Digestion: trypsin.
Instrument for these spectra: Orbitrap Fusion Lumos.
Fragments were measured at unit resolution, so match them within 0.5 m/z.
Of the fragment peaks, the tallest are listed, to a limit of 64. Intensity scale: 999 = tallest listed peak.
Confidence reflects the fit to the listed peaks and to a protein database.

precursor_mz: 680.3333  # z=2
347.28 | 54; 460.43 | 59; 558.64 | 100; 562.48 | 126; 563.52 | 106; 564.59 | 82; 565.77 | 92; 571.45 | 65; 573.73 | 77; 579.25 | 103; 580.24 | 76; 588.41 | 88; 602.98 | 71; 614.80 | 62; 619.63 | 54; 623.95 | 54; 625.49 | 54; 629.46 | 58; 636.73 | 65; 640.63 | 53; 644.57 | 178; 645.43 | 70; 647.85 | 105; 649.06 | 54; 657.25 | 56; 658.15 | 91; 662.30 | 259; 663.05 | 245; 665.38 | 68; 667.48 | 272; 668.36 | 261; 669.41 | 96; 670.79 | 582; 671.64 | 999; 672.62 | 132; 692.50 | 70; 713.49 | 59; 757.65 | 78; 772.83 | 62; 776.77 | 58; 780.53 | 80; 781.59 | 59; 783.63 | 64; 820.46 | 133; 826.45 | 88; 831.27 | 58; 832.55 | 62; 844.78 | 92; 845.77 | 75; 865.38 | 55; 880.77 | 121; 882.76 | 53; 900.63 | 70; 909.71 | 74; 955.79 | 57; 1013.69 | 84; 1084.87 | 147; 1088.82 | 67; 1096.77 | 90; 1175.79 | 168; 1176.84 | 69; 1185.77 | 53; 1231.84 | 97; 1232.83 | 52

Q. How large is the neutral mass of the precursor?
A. The m/z less the proton mass (1.00728), all multiplied by 2, is 1358.652 Da.

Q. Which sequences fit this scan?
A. KFEELFDEFR
Posterior probability: 0.99

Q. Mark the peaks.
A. p-H2O++ = 671.64; y9 = 1231.84; y6 = 826.45; b7 = 909.71; y5 = 713.49; b5-H2O = 629.46; b9 = 1185.77; y9 13C = 1232.83

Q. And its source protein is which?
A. ERD4-related membrane protein (SELMODRAFT_156268, D8SKT7), residues 284 to 293.

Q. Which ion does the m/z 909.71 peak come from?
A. The m/z 909.71 peak is b7, meaning the first 7 residues (KFEELFD), charge 1+.